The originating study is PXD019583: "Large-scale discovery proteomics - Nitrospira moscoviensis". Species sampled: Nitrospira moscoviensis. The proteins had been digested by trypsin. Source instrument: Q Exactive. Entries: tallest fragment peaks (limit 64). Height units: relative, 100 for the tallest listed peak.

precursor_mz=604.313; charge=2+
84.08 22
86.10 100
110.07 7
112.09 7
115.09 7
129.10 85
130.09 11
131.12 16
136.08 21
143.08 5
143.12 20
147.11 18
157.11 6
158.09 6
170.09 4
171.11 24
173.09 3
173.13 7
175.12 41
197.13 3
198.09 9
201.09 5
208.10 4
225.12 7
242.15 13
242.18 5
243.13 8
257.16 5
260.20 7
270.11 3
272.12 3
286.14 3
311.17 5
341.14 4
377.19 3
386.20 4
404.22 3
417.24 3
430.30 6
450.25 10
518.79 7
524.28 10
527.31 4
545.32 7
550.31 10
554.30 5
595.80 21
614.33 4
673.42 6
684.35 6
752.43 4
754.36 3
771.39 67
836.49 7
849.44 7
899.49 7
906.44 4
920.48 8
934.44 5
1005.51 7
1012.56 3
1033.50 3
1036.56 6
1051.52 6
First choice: RMAPVESYVR (near certain, 99%)
Modifications: none; Formula: C52H86N16O15S; Monoisotopic mass: 1206.6179 Da; Intensity explained: 32%; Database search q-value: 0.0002; From protein: 2-oxoglutarate:ferredoxin oxidoreductase, gamma subunit (forC, A0A0K2G856); Precursor neutral mass: 1206.611 Da; Order taken from the database: P4-E6
Fragment ions: b(7) (771.39), y(1) (175.12), Imm-Y (136.08), prec-NH3++ (595.80), y(4) (524.28), y(8) (920.48), y(7) (849.44), a(9) (1005.51), Imm-R-NH3 (112.09), y(9) (1051.52), b(6) (684.35), y(1)-NH3 (158.09), y(1)-H2O (157.11), b(8) (934.44), y(2)-NH3 (257.16), b(7)++ (386.20), b(7)-H2O++ (377.19), b(9) (1033.50), b(7)-NH3 (754.36)
Probable co-eluting peptide: VAAEYKDGILK/2 at m/z 603.84, with y(1) (147.11), b(2) (171.11), b(3) (242.15), y(2) (260.20), y(4) (430.30), y(6) (673.42), y(7) (836.49), y(9) (1036.56)